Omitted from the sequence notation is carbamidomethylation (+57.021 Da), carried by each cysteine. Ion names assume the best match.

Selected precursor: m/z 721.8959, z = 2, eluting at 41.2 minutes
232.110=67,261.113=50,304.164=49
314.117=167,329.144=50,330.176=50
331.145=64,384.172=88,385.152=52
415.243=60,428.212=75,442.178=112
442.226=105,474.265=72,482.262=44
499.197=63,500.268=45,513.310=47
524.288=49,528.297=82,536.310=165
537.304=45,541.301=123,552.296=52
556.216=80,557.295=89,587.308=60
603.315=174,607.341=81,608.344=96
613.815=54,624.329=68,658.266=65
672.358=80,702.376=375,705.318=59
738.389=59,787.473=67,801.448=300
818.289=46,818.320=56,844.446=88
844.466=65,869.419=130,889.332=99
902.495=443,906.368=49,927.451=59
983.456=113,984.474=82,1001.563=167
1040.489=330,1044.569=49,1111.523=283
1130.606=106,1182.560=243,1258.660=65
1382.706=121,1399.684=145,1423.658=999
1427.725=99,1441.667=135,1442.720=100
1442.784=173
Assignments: {"y4": 474.265, "y5": 603.315, "y6": 702.376, "y7": 801.448, "y8": 902.495, "y9": 1001.563, "y10": 1130.606, "y12": 1258.660, "b5": 442.226, "b6": 541.301, "y10-NH3++": 557.295, "b7-H2O": 624.329, "p": 1442.784}
Candidate: ALGAEVTVVEAIDR 99%
Modifications: none; Chemical formula: C62H107N17O22; Calculated monoisotopic mass: 1441.7777 Da; Protein: Dihydrolipoyl dehydrogenase (CCNA_01805, A0A0H3C955); Observed mass: 1441.777 Da; Residues the ladder does not order: A1-L2, G3-A4, A11-R14
Another precursor seems to contribute: QMAAGGGMMAFELK (2+), giving b3 331.145, y4 536.310, y5 607.341, y6 738.389, b10 906.368, y10 1040.489, y11 1111.523, y12 1182.560

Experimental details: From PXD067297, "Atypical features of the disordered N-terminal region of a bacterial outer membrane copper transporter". This sample is of Caulobacter vibrioides NA1000 origin. Experimental condition: strain: NA1000; medium: PYE. Peptides were produced with trypsin as the protease. Instrument | timsTOF Pro.